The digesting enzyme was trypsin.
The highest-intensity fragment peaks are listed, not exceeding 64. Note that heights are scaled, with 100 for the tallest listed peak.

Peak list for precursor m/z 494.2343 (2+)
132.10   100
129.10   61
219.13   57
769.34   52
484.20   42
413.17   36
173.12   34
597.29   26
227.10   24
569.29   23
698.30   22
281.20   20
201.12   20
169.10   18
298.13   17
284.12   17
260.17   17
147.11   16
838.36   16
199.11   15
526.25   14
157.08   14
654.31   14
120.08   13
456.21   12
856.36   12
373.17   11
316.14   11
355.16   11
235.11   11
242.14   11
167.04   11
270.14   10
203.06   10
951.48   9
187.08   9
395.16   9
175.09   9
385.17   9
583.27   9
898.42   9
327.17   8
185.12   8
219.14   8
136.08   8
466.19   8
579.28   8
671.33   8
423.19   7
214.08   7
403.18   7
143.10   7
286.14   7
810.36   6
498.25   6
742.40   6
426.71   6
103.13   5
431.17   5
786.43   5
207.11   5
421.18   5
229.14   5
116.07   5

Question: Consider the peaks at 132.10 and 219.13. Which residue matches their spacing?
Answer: The distance between the peaks is 87.03, which fits the residue mass of serine (S), 87.03.

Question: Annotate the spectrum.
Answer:
m/z 132.10: y1 +L
m/z 219.13: y2 +S
m/z 169.10: b2 +AP
m/z 355.16: b4 +EG
m/z 484.20: b5 +E
m/z 597.29: b6 +L
m/z 654.31: b7 +G
m/z 769.34: b8 +D
m/z 856.36: b9 +S
m/z 373.17: y4-H2O
m/z 898.42: y9-H2O
m/z 466.19: b5-H2O
m/z 579.28: b6-H2O
m/z 838.36: b9-H2O
m/z 327.17: a4
m/z 456.21: a5
m/z 569.29: a6
m/z 284.12: internal PEG
m/z 286.14: internal LGD
m/z 413.17: internal PEGE
m/z 526.25: internal PEGEL
m/z 583.27: internal PEGELG

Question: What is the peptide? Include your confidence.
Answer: APEGELGDSL, probability 99%

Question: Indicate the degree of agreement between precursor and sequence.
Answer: m/z (calc) = 494.2351; error = -1.6 ppm.

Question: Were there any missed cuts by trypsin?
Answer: None.